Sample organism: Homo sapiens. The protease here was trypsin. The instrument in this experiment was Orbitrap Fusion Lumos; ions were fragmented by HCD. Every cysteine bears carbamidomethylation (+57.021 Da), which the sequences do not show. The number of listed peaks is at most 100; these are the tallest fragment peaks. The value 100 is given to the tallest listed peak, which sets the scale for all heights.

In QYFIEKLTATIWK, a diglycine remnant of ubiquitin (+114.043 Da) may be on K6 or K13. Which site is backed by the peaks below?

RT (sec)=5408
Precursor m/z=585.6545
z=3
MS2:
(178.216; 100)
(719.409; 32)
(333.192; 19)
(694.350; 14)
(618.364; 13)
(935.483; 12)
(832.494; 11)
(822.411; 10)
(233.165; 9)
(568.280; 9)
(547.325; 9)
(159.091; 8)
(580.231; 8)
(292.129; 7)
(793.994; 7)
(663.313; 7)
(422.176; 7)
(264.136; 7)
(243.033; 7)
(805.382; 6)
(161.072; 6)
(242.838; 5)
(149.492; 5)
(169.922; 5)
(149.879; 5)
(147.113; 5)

QYFIEK[GG]LTATIWK, modified at K6. K6, not K13, is consistent with y2 at 333.192, y5 at 618.364 and y6 at 719.409.

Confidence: almost certain
Ion assignments:
147.11  y1
333.19  y2
547.33  y4
618.36  y5
719.41  y6
832.49  y7
292.13  b2
422.18  b3-NH3
663.31  b5-H2O
264.14  a2
159.09  imm(W)